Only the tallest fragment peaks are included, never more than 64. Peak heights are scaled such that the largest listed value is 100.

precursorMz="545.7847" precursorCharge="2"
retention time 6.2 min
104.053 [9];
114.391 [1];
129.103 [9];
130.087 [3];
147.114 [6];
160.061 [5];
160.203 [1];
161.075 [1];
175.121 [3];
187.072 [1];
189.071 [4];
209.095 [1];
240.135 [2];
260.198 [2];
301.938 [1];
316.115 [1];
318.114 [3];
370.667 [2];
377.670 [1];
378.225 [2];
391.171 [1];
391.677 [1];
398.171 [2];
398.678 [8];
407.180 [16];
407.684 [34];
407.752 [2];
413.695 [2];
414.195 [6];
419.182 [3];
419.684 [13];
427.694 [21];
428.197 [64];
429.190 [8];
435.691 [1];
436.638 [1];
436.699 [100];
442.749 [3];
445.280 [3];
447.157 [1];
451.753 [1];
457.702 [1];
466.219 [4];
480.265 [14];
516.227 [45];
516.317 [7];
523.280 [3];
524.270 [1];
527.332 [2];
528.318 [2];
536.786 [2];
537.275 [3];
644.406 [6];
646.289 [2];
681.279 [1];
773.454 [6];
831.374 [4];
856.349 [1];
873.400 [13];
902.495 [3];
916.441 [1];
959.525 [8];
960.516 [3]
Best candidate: MGEEKAGQIK (99%)
Modified residues: none
Mass error: +5.5 ppm
Matched intensity: 24%
Cleavages seen: 8 of 9
From protein: AP endonuclease 2 (DEACI_1748, A0A8S0XZU9)
Taxon: Acididesulfobacillus acetoxydans
Residues whose order the peaks leave open: G7-Q8
Peak assignments: 147.114 -> y1, 260.198 -> y2, 445.280 -> y4, 516.317 -> y5, 644.406 -> y6, 773.454 -> y7, 902.495 -> y8, 451.753 -> y8++, 959.525 -> y9, 480.265 -> y9++, 189.071 -> b2, 318.114 -> b3, 447.157 -> b4, 646.289 -> b6, 831.374 -> b8, 129.103 -> y1-H2O, 130.087 -> y1-NH3, 378.225 -> y7-H2O++, 442.749 -> y8-H2O++, 407.180 -> b8-H2O++, 161.075 -> a2, 536.786 -> precursor-H2O++, 537.275 -> precursor-NH3++, 316.115 -> GEE internal, 104.053 -> imm M

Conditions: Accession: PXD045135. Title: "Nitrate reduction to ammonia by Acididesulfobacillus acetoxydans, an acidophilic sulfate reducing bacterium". Species of origin: Acididesulfobacillus acetoxydans. The sample: strain: DSM 29876; material: cells; medium: anoxic basal medium with glycerol and yeast extract; time: mid-exponential phase; treatment: sulfate as electron acceptor (20 mM sulfate). Proteolytic enzyme: trypsin. The mass spectrometer used was Orbitrap Exploris 480, with HCD as the fragmentation method.